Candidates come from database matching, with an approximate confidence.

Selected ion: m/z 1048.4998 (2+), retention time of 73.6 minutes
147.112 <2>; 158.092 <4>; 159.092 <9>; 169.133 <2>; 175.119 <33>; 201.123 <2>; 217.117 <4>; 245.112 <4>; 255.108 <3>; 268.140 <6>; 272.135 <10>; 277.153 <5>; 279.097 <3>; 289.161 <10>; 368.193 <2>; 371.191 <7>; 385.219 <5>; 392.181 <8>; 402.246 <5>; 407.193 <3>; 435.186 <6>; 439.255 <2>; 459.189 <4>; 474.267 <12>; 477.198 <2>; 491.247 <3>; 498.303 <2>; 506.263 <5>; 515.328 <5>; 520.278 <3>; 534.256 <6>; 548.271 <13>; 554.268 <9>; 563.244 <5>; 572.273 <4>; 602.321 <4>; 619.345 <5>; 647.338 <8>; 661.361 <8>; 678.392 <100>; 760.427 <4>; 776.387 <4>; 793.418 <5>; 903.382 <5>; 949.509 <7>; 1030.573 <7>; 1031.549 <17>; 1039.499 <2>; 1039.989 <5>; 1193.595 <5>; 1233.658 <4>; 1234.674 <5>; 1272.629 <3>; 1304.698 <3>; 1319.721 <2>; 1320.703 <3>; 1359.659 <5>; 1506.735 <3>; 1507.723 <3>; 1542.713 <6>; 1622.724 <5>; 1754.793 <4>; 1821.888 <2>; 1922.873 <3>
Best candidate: [Carbamidomethyl]-QRPDAYDYAWLADALDR
Posterior probability: 0.40
Other candidates: something else [0.60]
Marked peaks:
175.119 → y1 +R
474.267 → y4 +ALD
1193.595 → y10
1542.713 → y13 +AYD
1754.793 → y15 +PD
554.268 → b4
1622.724 → b13
272.135 → y2-H2O
385.219 → y3-H2O
572.273 → y5-NH3
158.092 → a1
1039.499 → precursor-H2O 2+
1039.989 → precursor-NH3 2+
371.191 → int LADA
159.092 → immonium W

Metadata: Taxonomy: Escherichia coli. Peptides were generated by digestion with trypsin. Run on Q Exactive, fragmented with HCD.